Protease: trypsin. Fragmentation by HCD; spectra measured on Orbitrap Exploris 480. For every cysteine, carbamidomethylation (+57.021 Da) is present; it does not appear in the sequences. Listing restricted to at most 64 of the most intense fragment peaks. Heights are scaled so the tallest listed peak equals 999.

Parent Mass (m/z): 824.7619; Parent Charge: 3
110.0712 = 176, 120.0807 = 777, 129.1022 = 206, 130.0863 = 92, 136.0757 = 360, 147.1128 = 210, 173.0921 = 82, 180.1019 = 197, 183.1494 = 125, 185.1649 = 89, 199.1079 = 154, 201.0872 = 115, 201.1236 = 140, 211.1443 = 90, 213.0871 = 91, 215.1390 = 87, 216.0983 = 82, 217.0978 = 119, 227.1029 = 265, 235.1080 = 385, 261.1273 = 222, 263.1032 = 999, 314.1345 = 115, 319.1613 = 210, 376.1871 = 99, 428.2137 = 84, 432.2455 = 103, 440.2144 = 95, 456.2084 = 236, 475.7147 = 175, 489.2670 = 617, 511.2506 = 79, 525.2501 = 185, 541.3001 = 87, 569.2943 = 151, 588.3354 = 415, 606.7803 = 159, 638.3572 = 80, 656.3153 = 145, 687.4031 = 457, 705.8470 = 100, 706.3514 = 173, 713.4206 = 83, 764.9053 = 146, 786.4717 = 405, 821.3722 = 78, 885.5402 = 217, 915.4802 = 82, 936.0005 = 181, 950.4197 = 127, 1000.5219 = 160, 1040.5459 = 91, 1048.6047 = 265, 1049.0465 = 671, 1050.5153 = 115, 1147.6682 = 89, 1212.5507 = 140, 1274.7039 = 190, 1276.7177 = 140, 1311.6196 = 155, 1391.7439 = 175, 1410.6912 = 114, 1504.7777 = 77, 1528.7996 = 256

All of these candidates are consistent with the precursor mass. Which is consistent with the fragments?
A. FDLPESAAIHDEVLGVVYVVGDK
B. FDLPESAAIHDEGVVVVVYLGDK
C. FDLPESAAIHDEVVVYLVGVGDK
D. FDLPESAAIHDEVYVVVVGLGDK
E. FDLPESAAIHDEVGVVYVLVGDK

The answer is D. Matching the b and y ions to the spectrum gives 13 for A, 13 for B, 14 for C, 19 for D and 13 for E.

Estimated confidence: very high
Peak labels:
110.0712,imm. H
120.0807,imm. F
129.1022,y1-H2O
130.0863,y1-NH3
136.0757,imm. Y
147.1128,y1
183.1494,int(LP-CO)
199.1079,int(PE-CO)
211.1443,int(LP)
227.1029,int(PE)
235.1080,a2
263.1032,b2
314.1345,int(PES)
319.1613,y3
376.1871,b3
432.2455,y4
456.2084,int(PESAA)
489.2670,y5
569.2943,int(PESAAI)
588.3354,y6
687.4031,y7
764.9053,y14^2
786.4717,y8
885.5402,y9
936.0005,y18^2
1000.5219,y19^2
1048.6047,y10
1049.0465,y20^2
1147.6682,y11
1276.7177,y12
1391.7439,y13
1528.7996,y14